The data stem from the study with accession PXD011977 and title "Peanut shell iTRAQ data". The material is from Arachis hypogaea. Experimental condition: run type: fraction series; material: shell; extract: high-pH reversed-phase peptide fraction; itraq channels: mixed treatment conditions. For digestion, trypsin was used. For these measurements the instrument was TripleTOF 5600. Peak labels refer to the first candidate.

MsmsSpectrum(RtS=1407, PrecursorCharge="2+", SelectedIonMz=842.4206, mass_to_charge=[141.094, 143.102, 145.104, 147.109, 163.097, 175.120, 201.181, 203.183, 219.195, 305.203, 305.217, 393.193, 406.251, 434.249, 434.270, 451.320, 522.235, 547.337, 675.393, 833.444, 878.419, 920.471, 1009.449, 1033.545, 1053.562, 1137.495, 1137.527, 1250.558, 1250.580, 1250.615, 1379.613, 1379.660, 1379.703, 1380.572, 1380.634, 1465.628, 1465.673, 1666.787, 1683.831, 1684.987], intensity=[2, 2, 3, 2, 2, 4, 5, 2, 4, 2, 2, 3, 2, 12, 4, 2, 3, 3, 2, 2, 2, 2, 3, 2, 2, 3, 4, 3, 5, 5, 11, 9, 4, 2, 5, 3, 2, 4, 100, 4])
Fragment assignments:
  175.12 y1
  393.19 y3
  522.24 y4
  878.42 y7
  1009.45 y8
  1137.50 y9
  1250.58 y10
  434.25 b1
  547.34 b2
  675.39 b3
  920.47 b5
  1033.55 b6
  1683.83 precursor
Candidate sequences:
1. [iTRAQ8plex]-EIQMNIEESMR: 99%
Theoretical neutral mass: 1682.8274 Da
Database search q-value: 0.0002
Neutral mass: 1682.827 Da